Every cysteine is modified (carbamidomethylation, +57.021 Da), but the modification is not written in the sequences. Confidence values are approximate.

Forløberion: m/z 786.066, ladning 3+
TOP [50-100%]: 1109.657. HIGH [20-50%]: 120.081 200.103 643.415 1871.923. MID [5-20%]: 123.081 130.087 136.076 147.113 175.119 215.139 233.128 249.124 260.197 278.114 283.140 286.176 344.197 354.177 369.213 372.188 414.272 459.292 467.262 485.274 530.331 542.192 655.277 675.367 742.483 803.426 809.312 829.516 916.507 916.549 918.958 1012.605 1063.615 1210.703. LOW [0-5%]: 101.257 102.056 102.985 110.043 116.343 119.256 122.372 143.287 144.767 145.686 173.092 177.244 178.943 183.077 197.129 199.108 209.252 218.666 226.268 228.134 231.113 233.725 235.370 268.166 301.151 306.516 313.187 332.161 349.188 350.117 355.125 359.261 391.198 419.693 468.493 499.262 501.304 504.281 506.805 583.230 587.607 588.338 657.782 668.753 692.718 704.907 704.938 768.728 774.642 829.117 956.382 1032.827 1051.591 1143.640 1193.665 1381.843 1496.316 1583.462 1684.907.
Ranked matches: {"AQTALPYAM[Oxidation]NSEFSSVLAAQLK": "confident, 99%"}
PTMs: oxidation on M9 | Formula: C104H166N26O34S | Monoisotopic mass: 2355.1780 Da | Explained intensity: 39% | Bond coverage: 13 of 21 | Protein match: Vesicle-associated membrane protein 7 (VAMP7, P51809) | Species: Homo sapiens
Peaks accounted for: 102.056 imm E | 120.081 imm F | 130.087 y1-NH3 | 136.076 imm Y | 147.113 y1 | 183.077 b2-NH3 | 200.103 b2 | 260.197 y2 | 268.166 int. TAL-H2O | 283.140 b3-H2O | 286.176 int. TAL | 301.151 b3 | 313.187 int. AQL | 332.161 int. PYA | 354.177 b4-H2O | 372.188 b4 | 459.292 y4 | 467.262 b5-H2O | 485.274 b5 | 530.331 y5 | 643.415 y6 | 742.483 y7 | 829.516 y8 | 916.549 y9 | 1063.615 y10 | 1871.923 y17

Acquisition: Sample origin: Homo sapiens. Experimental condition: strain: HEK293; material: cell lysate pull-down (bound fraction); extract: nanotrap immunoprecipitation. Proteins were digested with trypsin. Instrument: Q Exactive HF. Charge deconvolution was applied to those fragments whose charge was readable.